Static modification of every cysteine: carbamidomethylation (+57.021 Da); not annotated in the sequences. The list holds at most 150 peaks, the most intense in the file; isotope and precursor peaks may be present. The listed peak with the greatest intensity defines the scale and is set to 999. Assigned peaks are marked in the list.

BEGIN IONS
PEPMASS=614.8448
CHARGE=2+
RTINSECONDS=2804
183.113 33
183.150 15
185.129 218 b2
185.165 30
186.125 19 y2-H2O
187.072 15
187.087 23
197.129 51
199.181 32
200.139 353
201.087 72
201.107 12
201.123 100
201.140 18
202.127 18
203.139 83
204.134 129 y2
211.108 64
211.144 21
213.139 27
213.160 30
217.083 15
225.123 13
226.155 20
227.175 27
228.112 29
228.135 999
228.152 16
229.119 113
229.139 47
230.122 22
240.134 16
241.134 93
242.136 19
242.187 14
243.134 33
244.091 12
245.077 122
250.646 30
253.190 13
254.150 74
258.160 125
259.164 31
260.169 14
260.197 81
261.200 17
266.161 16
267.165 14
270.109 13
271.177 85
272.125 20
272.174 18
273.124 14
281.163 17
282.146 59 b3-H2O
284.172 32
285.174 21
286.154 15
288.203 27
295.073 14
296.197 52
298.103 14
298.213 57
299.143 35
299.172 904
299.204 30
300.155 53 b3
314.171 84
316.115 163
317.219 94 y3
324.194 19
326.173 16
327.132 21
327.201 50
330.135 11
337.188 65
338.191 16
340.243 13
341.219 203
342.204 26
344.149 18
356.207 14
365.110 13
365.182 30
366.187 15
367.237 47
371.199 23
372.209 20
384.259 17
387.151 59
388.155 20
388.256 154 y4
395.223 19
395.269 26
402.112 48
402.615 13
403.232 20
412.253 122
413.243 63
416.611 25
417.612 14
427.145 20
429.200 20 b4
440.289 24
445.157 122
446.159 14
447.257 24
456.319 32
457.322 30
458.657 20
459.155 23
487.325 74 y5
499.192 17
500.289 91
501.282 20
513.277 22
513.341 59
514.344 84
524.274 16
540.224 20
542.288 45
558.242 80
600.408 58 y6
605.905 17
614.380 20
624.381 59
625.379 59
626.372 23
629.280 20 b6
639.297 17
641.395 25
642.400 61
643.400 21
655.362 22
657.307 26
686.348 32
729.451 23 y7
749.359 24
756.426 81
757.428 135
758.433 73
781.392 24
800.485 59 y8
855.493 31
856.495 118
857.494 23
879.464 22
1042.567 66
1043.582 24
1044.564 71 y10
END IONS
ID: AIDEAELVALGK
Probability correct: 90%
Modifications: none; Mass error: +3.2 ppm; Precursor neutral mass: 1227.675 Da

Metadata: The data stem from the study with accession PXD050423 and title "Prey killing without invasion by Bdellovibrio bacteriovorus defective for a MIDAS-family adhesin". Proteolytic enzyme: trypsin. How were the spectra acquired? On Q Exactive, using HCD.